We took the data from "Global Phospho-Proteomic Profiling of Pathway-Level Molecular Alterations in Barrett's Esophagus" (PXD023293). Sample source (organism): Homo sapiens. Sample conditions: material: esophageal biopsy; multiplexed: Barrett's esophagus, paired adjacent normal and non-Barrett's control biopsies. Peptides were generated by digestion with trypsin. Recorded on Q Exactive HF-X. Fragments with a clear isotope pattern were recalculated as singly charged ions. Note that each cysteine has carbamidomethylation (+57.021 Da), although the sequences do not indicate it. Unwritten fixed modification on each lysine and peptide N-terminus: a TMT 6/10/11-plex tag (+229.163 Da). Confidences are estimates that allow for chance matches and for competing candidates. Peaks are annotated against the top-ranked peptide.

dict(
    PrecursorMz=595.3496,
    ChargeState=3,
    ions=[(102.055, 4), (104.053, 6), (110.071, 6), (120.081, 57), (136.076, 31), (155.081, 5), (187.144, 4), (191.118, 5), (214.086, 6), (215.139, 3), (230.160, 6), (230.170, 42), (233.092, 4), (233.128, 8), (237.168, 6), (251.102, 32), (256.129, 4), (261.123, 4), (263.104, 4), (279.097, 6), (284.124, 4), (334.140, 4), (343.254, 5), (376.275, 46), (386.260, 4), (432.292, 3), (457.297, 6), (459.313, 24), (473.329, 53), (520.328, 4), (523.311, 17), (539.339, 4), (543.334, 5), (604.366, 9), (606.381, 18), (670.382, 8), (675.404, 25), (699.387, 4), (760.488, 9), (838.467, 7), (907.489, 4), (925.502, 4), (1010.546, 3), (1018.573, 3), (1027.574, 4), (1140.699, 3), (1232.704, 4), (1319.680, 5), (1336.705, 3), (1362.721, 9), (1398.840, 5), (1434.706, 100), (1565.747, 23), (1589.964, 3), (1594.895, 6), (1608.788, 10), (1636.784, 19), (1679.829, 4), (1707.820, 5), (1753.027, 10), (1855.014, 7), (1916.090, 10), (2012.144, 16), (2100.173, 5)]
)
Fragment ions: 376.275 (y1 +K), 473.329 (y2 +P), 237.168 (y2^2), 457.297 (b2 +QV), 604.366 (b3 +F), 675.404 (b4 +A), 838.467 (b5 +Y), 925.502 (b6 +S), 907.489 (b6-H2O), 120.081 (Imm-F), 136.076 (Imm-Y), 230.170 (cleaved tag)
Best hit: QVFAYSTATIPK
How sure: near certain, 99%
Modifications: only the fixed ones | Formula: C78[13C]8H136N16[15N]2O22 | Error: -0.9 ppm | Bonds covered: 7 of 11 | From protein: Sickle tail protein homolog (KIAA1217, Q5T5P2) | Taxon: Homo sapiens | Observed mass: 1783.027 Da